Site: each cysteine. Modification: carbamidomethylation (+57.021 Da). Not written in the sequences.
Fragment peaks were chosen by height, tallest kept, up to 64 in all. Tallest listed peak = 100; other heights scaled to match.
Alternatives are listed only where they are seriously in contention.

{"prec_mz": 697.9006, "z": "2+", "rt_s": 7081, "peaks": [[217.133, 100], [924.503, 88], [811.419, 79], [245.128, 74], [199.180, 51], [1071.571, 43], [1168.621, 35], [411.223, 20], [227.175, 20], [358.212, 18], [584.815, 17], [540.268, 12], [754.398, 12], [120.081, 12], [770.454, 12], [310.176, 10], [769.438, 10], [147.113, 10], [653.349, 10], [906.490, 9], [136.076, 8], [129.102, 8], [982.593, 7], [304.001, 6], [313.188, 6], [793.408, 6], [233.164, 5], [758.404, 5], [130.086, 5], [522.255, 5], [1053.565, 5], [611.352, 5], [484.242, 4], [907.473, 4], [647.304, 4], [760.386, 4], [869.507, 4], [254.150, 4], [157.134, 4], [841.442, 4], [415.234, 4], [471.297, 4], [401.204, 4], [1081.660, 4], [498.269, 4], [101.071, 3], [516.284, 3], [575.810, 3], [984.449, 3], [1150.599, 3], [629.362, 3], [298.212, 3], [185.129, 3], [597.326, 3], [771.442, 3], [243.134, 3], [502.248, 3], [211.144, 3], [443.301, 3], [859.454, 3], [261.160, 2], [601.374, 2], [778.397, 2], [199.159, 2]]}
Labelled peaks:
mz,ion
120.081,imm(F)
129.102,y1-H2O
130.086,y1-NH3
136.076,imm(Y)
147.113,y1
199.180,a2
211.144,internal LP
217.133,internal PF-CO
227.175,b2
233.164,internal FL-CO
243.134,internal LE
245.128,internal PF
261.160,internal FL
310.176,y2
358.212,internal LPF
401.204,internal GTLE
411.223,y3
415.234,internal PFLG
443.301,a4
471.297,b4
516.284,internal PFLGT
522.255,y4-H2O
540.268,y4
575.810,y10-H2O^2+
584.815,y10^2+
629.362,internal PFLGTL
653.349,y5
754.398,y6
793.408,y7-H2O
811.419,y7
906.490,y8-H2O
907.473,y8-NH3
924.503,y8
1053.565,y9-H2O
1071.571,y9
1168.621,y10
Leading candidate: LLPFLGTLETYK
Confidence: 0.99
Precursor error: +0.7 ppm | Neutral mass: 1393.787 Da | Residues whose order the peaks leave open: none

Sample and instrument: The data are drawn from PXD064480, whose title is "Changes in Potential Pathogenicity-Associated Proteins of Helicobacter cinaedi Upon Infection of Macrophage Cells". Species of origin: Helicobacter cinaedi CCUG 18818 = ATCC BAA-847. Experimental condition: strain: ATCC BAA-847. Cleavage enzyme: trypsin. Source instrument: Q Exactive HF.